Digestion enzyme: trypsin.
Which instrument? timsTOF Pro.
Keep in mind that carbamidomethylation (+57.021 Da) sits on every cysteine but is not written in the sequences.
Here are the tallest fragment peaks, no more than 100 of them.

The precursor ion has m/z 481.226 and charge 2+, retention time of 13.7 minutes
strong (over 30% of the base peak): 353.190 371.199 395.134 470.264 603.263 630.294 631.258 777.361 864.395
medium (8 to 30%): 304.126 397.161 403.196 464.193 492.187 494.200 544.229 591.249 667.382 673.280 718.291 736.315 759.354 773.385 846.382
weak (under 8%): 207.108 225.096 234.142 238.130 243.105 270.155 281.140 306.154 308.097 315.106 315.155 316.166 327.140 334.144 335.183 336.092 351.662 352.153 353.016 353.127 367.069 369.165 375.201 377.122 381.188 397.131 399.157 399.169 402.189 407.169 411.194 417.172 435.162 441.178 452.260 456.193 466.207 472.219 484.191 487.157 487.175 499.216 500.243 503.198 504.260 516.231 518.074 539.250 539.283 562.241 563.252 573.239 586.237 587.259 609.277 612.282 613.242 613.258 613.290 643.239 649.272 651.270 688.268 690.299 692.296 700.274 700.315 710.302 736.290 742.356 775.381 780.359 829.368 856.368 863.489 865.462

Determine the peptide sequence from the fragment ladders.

The precursor, m/z 481.226 with charge state 2+, has neutral mass 960.437 Da.

y series from the C-terminal end, starting value H2O + H+ (19.018):
y2 234.142: +215.124 = a mass that would fit K + S
y3 371.199: +137.057 = H
y4 470.264: +99.065 = V
y5 630.294: +160.030 = C(+57.02)
y6 777.361: +147.067 = F
y7 864.395: +87.034 = S
From the final y ion to the whole peptide (MH+): 97.05 = P

For the b series, read from the N-terminus and start from a proton (1.007):
b 492.187: +491.180 = a gap, not read here
b 591.249: +99.062 = V
Taking water and the last b ion from MH+ leaves 352.19 = a gap, not read here

Putting the steps together: PSFCVH[215.124]. This is not a full sequence.

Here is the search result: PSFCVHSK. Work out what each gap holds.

215.124 Da is SK, whose residues add up to 215.127.
Peptide mass: 960.449 Da (calculated).

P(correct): 0.99
Assigned peaks: int(HS) (225.096) | y2 (234.142) | y3-H2O (353.190) | y3 (371.199) | int(SFC-H2O) (377.122) | int(SFC) (395.134) | int(CVH) (397.161) | b7-H2O(2+) (399.169) | int(FCV) (407.169) | y4-H2O (452.260) | a4 (464.193) | y4 (470.264) | prec-H2O(2+) (472.219) | int(CVHS) (484.191) | b4 (492.187) | int(SFCV) (494.200) | int(FCVH) (544.229) | b5-H2O (573.239) | b5 (591.249) | y5-H2O (612.282) | y5-NH3 (613.258) | y5 (630.294) | b6-H2O (710.302) | y6-H2O (759.354) | y6 (777.361) | y7-H2O (846.382) | y7 (864.395)